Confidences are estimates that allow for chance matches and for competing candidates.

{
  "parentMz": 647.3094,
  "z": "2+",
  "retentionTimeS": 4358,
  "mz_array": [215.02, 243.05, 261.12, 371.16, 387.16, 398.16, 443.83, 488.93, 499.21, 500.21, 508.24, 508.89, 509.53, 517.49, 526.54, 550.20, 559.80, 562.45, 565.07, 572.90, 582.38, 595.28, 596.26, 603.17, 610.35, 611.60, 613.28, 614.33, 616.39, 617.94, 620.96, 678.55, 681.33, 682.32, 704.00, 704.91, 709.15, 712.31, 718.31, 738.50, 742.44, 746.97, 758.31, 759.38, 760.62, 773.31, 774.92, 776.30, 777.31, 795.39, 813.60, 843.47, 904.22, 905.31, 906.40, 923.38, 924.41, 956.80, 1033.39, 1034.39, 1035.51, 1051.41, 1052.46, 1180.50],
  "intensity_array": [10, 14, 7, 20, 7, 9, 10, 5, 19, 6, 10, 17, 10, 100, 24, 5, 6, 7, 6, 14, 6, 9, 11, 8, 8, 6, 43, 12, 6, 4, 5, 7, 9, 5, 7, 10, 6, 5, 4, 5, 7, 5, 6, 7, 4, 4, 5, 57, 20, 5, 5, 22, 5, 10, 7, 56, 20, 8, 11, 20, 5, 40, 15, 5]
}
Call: IEQFYNTHIE
Certainty: 0.99
Modifications: none; Formula: C59H84N14O19; Intensity explained: 66%; Bond coverage: 8 of 9; Source protein: ATP-dependent RNA helicase eIF4A (tif1, P47943); Residues: 373-382; Species: Schizosaccharomyces pombe; Observed mass: 1292.604 Da
Peaks accounted for:
215.02 a2
243.05 b2
261.12 y2
371.16 b3
398.16 y3
499.21 y4
517.49 b8^2+ or y8-H2O^2+
526.54 y8^2+
595.28 y5-H2O
596.26 y5-NH3
613.28 y5
614.33 y5 isotope
681.33 b5
682.32 b5 isotope
758.31 y6-H2O
759.38 y6-NH3
776.30 y6
795.39 b6
905.31 y7-H2O
923.38 y7
924.41 y7 isotope
1033.39 b8
1034.39 y8-NH3
1035.51 y8-NH3 isotope
1051.41 y8
1052.46 y8 isotope
1180.50 y9

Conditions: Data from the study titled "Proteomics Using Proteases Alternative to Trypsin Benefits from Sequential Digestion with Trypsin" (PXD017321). Sample source (organism): Schizosaccharomyces pombe OY26. Recorded for this sample: strain: oy26; material: whole cell lysate; extract: in-gel digest with GluC. Digested with Glu-C. Fragmentation: CID; instrument: LTQ Orbitrap Elite. Fragment tolerance: 0.5 m/z.